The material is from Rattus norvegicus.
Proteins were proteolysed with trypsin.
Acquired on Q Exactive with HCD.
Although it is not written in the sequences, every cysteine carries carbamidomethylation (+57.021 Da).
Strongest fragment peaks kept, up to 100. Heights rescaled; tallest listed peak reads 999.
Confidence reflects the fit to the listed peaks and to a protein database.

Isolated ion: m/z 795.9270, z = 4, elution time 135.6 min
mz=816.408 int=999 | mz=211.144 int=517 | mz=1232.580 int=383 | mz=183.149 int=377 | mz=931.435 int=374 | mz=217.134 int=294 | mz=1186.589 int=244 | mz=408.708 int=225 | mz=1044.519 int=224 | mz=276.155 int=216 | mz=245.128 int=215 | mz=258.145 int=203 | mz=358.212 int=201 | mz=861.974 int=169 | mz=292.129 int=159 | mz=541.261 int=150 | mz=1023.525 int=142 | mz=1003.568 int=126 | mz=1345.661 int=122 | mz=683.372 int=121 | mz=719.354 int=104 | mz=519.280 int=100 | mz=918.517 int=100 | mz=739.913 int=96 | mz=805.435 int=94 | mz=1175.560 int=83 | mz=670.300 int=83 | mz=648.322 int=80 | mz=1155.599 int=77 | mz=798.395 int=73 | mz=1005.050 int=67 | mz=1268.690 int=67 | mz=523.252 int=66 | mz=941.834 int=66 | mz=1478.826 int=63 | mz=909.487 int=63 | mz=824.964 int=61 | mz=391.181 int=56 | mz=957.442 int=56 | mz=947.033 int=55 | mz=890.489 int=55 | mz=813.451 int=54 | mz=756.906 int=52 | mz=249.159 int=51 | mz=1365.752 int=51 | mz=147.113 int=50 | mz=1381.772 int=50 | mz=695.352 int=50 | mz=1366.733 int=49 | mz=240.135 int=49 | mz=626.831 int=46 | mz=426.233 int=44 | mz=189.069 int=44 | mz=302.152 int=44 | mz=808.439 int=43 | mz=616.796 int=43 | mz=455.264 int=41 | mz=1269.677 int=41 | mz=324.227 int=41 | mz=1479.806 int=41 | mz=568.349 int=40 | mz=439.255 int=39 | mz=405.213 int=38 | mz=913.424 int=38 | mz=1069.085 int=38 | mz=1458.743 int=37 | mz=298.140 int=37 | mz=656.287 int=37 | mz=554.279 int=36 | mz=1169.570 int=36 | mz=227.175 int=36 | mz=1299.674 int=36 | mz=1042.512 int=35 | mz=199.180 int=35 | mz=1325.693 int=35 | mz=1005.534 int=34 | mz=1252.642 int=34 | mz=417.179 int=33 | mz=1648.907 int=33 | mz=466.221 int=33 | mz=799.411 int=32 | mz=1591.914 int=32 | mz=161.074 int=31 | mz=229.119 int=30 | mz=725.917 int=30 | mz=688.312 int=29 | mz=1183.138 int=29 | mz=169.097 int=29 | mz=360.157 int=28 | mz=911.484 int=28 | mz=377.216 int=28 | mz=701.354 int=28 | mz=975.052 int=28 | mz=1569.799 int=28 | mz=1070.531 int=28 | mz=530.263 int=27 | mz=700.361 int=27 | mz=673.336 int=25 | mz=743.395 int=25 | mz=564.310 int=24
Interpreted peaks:
* 1252.642 = y10
* 626.831 = y10++
* 1365.752 = y11 +L
* 683.372 = y11++
* 1478.826 = y12 +I
* 739.913 = y12++
* 1591.914 = y13 +I
* 1648.907 = y14 +G
* 824.964 = y14++
* 1325.693 = y22++
* 245.128 = b2 +ML
* 302.152 = b3 +G
* 701.354 = b12-H2O++
* 217.134 = a2
ID: MLGTKQFLNRDDIGIILINQYIAEM(ox)VR
Probability correct: 90%
Modified residues: oxidation on M25 | Elemental formula: C141H234N38O41S2 | Monoisotopic mass: 3179.6835 Da | Precursor error: -1.5 ppm | Share of listed intensity explained: 13% | Cleavages seen: 8 of 26 | Measured neutral mass: 3179.679 Da